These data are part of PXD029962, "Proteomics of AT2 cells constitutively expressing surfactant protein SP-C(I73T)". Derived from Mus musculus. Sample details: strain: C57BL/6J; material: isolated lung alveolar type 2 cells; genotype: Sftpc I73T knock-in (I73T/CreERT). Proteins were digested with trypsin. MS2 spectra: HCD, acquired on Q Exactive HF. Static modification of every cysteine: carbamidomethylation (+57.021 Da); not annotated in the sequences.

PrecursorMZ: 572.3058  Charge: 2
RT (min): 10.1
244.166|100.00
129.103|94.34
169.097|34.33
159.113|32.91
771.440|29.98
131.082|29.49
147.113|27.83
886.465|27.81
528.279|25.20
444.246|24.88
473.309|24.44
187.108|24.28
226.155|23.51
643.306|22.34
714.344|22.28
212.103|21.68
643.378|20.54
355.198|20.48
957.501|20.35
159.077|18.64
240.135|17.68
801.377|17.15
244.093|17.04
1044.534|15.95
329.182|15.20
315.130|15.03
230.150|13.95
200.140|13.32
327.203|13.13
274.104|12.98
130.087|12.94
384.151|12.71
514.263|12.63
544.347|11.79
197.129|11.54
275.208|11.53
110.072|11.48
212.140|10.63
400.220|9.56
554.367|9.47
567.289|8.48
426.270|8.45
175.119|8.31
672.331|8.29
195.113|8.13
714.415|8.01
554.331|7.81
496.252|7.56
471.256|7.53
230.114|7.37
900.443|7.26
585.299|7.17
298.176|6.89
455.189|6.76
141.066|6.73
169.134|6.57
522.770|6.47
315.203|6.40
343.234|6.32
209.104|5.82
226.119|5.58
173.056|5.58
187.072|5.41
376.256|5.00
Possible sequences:
#1 VSADGAAKAEPK (confidence 99%)
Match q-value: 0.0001
Protein's organism: Mus musculus
Neutral mass: 1142.597 Da
Identified fragments:
244.166|100.00 y2
129.103|94.34 y1-H2O
169.097|34.33 b2-H2O
159.113|32.91 a2
771.440|29.98 y8
131.082|29.49 SA-CO internal
147.113|27.83 y1
886.465|27.81 y9
528.279|25.20 ?
444.246|24.88 y4
473.309|24.44 ?
187.108|24.28 b2
226.155|23.51 y2-H2O
643.306|22.34 ?
714.344|22.28 ?
212.103|21.68 ?
643.378|20.54 y6
355.198|20.48 y3-H2O
957.501|20.35 y10
159.077|18.64 SA internal
240.135|17.68 b3-H2O
801.377|17.15 ?
244.093|17.04 ADG internal
1044.534|15.95 y11
329.182|15.20 KAE internal
315.130|15.03 ADGA internal
230.150|13.95 a3
200.140|13.32 AK internal
327.203|13.13 ?
274.104|12.98 SAD internal
130.087|12.94 y1-NH3
384.151|12.71 ?
514.263|12.63 ?
544.347|11.79 ?
197.129|11.54 ?
275.208|11.53 ?
110.072|11.48 ?
212.140|10.63 ?
400.220|9.56 AKAE internal
554.367|9.47 ?
567.289|8.48 ?
426.270|8.45 ?
175.119|8.31 ?
672.331|8.29 ?
195.113|8.13 ?
714.415|8.01 y7
554.331|7.81 y5-H2O
496.252|7.56 ?
471.256|7.53 ?
230.114|7.37 ?
900.443|7.26 b10
585.299|7.17 ?
298.176|6.89 ?
455.189|6.76 ?
141.066|6.73 SA-H2O internal
169.134|6.57 ?
522.770|6.47 y11^2+
315.203|6.40 ?
343.234|6.32 ?
209.104|5.82 ?
226.119|5.58 ?
173.056|5.58 DG internal
187.072|5.41 AD internal
376.256|5.00 ?